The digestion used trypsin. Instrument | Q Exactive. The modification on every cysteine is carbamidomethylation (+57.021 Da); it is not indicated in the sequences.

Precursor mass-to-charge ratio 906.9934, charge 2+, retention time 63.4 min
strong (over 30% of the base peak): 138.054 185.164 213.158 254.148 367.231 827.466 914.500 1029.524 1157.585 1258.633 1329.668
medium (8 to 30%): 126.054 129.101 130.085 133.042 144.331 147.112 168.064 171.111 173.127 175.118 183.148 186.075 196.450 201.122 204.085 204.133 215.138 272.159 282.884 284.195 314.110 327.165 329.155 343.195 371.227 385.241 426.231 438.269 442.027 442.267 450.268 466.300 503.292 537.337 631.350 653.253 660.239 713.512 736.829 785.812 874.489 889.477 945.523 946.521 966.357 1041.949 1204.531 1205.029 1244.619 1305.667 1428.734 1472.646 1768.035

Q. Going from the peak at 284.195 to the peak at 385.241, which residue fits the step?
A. The two peaks differ by 101.046; this matches threonine (T), residue mass 101.048.

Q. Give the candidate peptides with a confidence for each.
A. LVATVATQDSPVQTQVR, probability 99%

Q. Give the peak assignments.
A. 171.11 -> internal VA, 173.13 -> internal TV-CO, 175.12 -> y1, 185.16 -> a2, 201.12 -> internal TV, 213.16 -> b2, 254.15 -> internal VAT-H2O, 272.16 -> internal VAT, 284.20 -> b3, 343.20 -> internal ATVA, 367.23 -> b4-H2O, 371.23 -> internal VATV, 385.24 -> b4, 426.23 -> internal PVQT, 466.30 -> b5-H2O, 503.29 -> y4, 537.34 -> b6-H2O, 631.35 -> y5, 827.47 -> y7, 914.50 -> y8, 1029.52 -> y9, 1157.59 -> y10, 1258.63 -> y11, 1329.67 -> y12, 1428.73 -> y13

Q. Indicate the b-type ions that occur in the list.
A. b2, b3 and b4.